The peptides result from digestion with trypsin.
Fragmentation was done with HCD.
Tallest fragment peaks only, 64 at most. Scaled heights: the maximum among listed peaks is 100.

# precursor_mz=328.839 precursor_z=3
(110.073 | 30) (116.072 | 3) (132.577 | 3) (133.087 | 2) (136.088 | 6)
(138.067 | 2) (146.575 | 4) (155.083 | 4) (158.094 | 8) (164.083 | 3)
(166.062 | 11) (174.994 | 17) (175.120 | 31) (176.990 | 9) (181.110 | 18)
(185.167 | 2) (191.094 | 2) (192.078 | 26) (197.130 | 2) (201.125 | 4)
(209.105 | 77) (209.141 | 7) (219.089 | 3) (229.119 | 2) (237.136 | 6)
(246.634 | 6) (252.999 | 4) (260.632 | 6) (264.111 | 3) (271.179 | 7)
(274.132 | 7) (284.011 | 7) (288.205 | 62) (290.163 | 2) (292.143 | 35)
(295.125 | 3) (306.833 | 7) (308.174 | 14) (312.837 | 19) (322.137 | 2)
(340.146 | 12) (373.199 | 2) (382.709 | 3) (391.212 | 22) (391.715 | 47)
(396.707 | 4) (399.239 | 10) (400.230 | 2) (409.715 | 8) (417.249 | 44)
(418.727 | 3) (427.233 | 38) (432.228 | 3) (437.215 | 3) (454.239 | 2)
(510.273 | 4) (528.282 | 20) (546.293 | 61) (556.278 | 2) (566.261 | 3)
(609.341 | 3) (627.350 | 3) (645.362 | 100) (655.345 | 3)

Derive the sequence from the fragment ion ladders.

The precursor appears at m/z 328.839 with charge 3+; its neutral mass is 983.495 Da.

y-ion series, C-terminus onward, starting at 19.018 (water plus a proton):
y1 175.120: +156.102 = R
y2 288.205: +113.085 = L/I
y3 417.249: +129.044 = E
y4 546.293: +129.044 = E
y5 645.362: +99.069 = V
Spacing between the final y ion and MH+: 339.14 = residues not identified by this step

These steps get as far as [gap 339.14]VEELR, leaving the gaps open. L = Leu or Ile.

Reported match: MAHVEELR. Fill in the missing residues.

339.14: MAH, 339.137 by calculation
Total: 983.486 Da calculated, 983.495 Da from the precursor.

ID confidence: confident, 99%
Fragment assignments: 110.07: imm. H; 158.09: y1-17; 175.12: y1; 181.11: AH-28 internal; 201.13: VE-28 internal; 209.11: AH internal; 209.14: HV-28 internal; 229.12: VE internal; 237.14: HV internal; 271.18: y2-17; 288.21: y2; 308.17: AHV internal; 322.14: b3-18; 340.15: b3; 382.71: y6-18^2; 391.72: y6^2; 399.24: y3-18; 417.25: y3; 427.23: y7^2; 437.22: AHVE internal; 528.28: y4-18; 546.29: y4; 627.35: y5-18; 645.36: y5